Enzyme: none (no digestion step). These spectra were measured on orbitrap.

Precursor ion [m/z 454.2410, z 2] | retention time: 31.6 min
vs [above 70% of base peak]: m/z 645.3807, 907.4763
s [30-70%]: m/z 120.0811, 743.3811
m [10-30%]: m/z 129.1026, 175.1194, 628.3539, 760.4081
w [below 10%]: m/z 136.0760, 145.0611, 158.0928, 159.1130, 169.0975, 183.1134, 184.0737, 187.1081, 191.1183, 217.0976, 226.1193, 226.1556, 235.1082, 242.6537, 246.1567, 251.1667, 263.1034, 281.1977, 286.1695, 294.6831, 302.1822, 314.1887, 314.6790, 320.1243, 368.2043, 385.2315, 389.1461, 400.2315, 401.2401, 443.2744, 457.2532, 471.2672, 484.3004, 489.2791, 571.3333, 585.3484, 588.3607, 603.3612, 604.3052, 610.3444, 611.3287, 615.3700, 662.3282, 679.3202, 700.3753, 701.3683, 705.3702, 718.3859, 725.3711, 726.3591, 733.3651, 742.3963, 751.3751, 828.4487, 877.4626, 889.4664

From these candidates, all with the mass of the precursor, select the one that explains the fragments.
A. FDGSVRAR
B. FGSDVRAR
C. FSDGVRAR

(A)
Matched b and y ions per candidate: 11 for A, 6 for B and 7 for C.

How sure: 0.99
Fragment annotation: 120.0811 is F immonium; 145.0611 is internal-GS; 158.0928 is y1-NH3; 159.1130 is internal-SV-CO; 169.0975 is internal-SV-H2O; 175.1194 is y1; 187.1081 is internal-SV; 235.1082 is a2; 242.6537 is y4-NH3^2; 246.1567 is y2; 251.1667 is y4^2; 263.1034 is b2; 286.1695 is y5-NH3^2; 294.6831 is y5^2; 314.1887 is y6-H2O^2; 314.6790 is y6-NH3^2; 320.1243 is b3; 385.2315 is y3-NH3; 389.1461 is b4-H2O; 400.2315 is internal-GSVR; 484.3004 is y4-NH3; 571.3333 is y5-NH3; 588.3607 is y5; 628.3539 is y6-NH3; 645.3807 is y6; 662.3282 is b6; 705.3702 is a7; 733.3651 is b7; 742.3963 is y7-H2O; 743.3811 is y7-NH3; 760.4081 is y7; 907.4763 is precursor